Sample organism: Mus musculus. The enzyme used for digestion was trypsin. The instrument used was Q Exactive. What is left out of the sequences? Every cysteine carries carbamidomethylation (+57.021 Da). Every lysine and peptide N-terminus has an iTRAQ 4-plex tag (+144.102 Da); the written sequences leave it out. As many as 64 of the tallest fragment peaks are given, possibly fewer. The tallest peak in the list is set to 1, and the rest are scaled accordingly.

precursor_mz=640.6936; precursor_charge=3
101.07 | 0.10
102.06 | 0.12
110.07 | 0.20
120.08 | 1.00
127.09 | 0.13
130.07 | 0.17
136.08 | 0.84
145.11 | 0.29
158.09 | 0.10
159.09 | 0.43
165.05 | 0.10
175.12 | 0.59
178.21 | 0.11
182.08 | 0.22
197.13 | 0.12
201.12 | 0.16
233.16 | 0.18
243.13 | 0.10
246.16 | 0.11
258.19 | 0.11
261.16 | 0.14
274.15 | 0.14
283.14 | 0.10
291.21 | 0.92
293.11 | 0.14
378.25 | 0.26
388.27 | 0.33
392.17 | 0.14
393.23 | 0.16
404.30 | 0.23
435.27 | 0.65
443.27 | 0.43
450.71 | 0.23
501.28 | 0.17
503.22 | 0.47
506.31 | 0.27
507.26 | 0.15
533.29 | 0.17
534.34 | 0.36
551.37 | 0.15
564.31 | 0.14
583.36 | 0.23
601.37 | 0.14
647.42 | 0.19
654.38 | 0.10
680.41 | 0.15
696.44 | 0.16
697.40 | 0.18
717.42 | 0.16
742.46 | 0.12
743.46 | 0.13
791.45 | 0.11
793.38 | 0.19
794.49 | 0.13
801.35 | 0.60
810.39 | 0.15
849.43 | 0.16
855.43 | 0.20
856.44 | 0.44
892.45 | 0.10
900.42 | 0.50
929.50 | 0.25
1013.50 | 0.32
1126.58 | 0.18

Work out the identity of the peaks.
102.06 = immonium E, 120.08 = immonium F, 145.11 = cleaved tag, 246.16 = a1+, 274.15 = b1+, 291.21 = y1+, 378.25 = y2+, 435.27 = y3+, 503.22 = b3+, 534.34 = y4+, 647.42 = y5+, 794.49 = y6+, 801.35 = b6+, 900.42 = b7+, 1013.50 = b8+, 1126.58 = b9+

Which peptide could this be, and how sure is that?
- ENDPSNVLLFLVGSK (confidence 99%)

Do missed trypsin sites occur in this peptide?
Count: 0.

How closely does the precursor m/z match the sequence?
The error is -0.9 ppm, given a calculated m/z of 640.6942.

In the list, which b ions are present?
b1, b3, b6, b7, b8 and b9.